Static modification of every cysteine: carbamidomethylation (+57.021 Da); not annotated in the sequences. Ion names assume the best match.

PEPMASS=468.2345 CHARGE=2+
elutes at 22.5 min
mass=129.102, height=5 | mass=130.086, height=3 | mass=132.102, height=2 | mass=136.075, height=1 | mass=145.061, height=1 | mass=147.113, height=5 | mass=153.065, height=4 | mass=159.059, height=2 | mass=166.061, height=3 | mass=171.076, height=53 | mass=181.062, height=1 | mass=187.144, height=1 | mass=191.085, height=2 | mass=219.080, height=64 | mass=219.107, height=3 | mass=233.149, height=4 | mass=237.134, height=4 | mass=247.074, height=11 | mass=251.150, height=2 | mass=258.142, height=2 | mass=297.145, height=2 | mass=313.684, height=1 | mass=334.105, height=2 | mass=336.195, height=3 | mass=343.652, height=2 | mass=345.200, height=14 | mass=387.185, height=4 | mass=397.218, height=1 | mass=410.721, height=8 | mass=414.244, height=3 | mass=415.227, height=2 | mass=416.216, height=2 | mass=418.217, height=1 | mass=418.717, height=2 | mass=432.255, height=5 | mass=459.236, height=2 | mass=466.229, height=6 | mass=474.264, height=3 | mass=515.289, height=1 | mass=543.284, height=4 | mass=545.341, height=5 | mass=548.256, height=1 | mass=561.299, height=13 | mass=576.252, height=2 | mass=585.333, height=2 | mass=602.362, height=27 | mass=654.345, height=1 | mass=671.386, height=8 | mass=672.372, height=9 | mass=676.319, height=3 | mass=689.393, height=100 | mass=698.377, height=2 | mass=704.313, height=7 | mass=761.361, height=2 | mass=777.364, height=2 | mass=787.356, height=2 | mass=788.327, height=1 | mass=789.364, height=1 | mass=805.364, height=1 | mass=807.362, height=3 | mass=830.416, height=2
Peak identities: 147.113 y1 | 432.255 y3 | 545.341 y4 | 602.362 y5 | 689.393 y6 | 345.200 y6²⁺ | 410.721 y7²⁺ | 247.074 b2 | 334.105 b3 | 129.102 y1-H2O | 130.086 y1-NH3 | 258.142 y2-H2O | 414.244 y3-H2O | 415.227 y3-NH3 | 585.333 y5-NH3 | 671.386 y6-H2O | 672.372 y6-NH3 | 336.195 y6-H2O²⁺ | 219.080 a2 | 145.061 int. SG
Peptide call: DMSGLREK 99%
Modified residues: none
Formula: C37H66N12O14S
Monoisotopic mass: 934.4542 Da
Intensity explained: 64%
Cleavages seen: 6 of 7
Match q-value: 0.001
Protein match: Plastin-2 (LCP1, P13796)
Protein's organism: Homo sapiens
Measured neutral mass: 934.454 Da
Termini: one end was not made by the enzyme

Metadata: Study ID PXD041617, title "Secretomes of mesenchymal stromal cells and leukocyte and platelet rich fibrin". The origin of the sample is Homo sapiens. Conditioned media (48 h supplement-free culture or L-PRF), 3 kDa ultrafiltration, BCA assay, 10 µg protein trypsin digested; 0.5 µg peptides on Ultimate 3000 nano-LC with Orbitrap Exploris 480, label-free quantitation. The sample: material: L-PRF conditioned medium; extract: conditioned medium, 3 kDa ultrafiltration. The digesting enzyme was trypsin. Acquired with HCD fragmentation.